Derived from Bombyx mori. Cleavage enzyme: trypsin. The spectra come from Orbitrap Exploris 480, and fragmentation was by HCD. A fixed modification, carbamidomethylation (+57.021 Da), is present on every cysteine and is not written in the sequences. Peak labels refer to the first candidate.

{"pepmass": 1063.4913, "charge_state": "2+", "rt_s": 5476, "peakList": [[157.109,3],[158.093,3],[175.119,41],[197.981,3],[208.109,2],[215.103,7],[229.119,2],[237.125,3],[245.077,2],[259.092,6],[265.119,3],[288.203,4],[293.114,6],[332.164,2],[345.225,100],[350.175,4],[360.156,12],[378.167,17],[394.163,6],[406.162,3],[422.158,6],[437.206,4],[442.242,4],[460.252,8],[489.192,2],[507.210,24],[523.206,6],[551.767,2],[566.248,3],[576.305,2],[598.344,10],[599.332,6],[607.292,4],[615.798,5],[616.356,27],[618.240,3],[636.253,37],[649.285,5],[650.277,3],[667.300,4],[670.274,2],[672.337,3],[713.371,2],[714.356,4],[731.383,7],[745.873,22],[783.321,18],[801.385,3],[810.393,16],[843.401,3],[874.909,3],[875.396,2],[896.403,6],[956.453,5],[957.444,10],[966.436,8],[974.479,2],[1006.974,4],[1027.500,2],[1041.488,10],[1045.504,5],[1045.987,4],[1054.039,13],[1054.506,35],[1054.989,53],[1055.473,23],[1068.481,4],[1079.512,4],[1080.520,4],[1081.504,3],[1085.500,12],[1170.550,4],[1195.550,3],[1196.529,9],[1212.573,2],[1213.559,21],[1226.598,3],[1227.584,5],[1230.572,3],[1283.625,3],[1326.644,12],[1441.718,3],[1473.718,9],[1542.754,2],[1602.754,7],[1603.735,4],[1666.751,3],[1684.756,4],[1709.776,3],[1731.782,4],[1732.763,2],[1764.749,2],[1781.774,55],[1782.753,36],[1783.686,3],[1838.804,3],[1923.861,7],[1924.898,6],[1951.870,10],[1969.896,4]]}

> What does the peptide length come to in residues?
17 residues long.

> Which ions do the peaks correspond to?
ion	m/z
y1 +R	175.119
y2 +I	288.203
y3 +G	345.225
y4 +D	460.252
y5 +R	616.356
y6 +D	731.383
y8 +NE	974.479
y9++ +Q	551.767
y10 +Q	1230.572
y10++	615.798
y11++ +I	672.337
y12++ +F	745.873
y13++ +E	810.393
y14++ +E	874.909
y15++ +Y	956.453
y16++ +T	1006.974
b2 +(ac)-AT	215.103
b3 +Y	378.167
b4 +E	507.210
b5 +E	636.253
b6 +F	783.321
b7 +I	896.403
b13	1666.751
b14 +D	1781.774
b15 +G	1838.804
b16 +I	1951.870
y1-H2O	157.109
y1-NH3	158.093
y4-H2O	442.242
y5-H2O	598.344
y5-NH3	599.332
y6-H2O	713.371
y6-NH3	714.356
y7-NH3	843.401
y8-NH3	957.444
y9-NH3	1085.500
y10-H2O	1212.573
y10-NH3	1213.559
y11-NH3	1326.644
y12-NH3	1473.718
y13-NH3	1602.754
y13-H2O++	801.385
y14-NH3	1731.782
b3-H2O	360.156
b4-H2O	489.192
b5-H2O	618.240
b14-NH3	1764.749
a3	350.175
parent-NH3++	1054.989
int TY-CO	237.125
int ED	245.077
int EE	259.092
int TY	265.119
int YE	293.114
int TYE	394.163
int EEF	406.162
int YEE	422.158
int TYEE	523.206

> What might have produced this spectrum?
1) (ac)-ATYEEFIQQNEDRDGIR, firm